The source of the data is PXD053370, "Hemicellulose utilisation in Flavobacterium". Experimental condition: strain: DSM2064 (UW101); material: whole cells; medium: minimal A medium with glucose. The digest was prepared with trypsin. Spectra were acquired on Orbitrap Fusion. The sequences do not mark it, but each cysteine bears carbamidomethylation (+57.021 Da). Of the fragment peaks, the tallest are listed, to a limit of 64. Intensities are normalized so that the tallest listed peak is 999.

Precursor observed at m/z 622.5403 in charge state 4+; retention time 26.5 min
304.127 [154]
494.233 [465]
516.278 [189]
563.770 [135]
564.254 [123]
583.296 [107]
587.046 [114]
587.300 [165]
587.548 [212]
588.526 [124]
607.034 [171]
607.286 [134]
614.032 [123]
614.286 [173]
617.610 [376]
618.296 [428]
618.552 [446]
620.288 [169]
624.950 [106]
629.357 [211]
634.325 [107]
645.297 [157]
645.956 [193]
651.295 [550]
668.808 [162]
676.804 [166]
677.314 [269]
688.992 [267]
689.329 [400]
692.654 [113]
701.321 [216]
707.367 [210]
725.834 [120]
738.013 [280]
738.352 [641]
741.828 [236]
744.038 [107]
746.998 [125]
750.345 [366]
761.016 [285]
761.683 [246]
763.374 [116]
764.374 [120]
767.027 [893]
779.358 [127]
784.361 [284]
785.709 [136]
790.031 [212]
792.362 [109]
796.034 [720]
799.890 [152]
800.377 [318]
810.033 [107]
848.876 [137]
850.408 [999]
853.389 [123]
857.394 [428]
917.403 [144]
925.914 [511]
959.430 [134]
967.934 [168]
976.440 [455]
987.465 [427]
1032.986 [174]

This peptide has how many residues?
21 amino acid residues.

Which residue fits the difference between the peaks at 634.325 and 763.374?
Peak-to-peak difference 129.049; matches glutamate (E), residue mass 129.043.

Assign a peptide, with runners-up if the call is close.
{"TSSFLTHDVFNNHHSESQLMR": "high"}

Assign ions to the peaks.
- y8 2+, 494.233
- y15 3+, 617.610
- p-NH3 4+, 618.296
- p-NH3 4+ 13C, 618.552
- y5, 634.325
- y16 3+, 651.295
- y11 2+, 676.804
- y17 3+, 688.992
- y17 3+ 13C, 689.329
- y18 3+, 738.013
- y18 3+ 13C, 738.352
- b13-H2O 2+, 741.828
- y12 2+, 750.345
- y6, 763.374
- y19 3+, 767.027
- y20 3+, 796.034
- y13 2+, 799.890
- y14-NH3 2+, 848.876
- y7, 850.408
- y14 2+, 857.394
- y15-NH3 2+, 917.403
- y15 2+, 925.914
- y16-NH3 2+, 967.934
- y16 2+, 976.440
- y8, 987.465
- y17 2+, 1032.986

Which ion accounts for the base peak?
Identity of m/z 850.408: y7 - the last 7 residues (SESQLMR), charge 1+.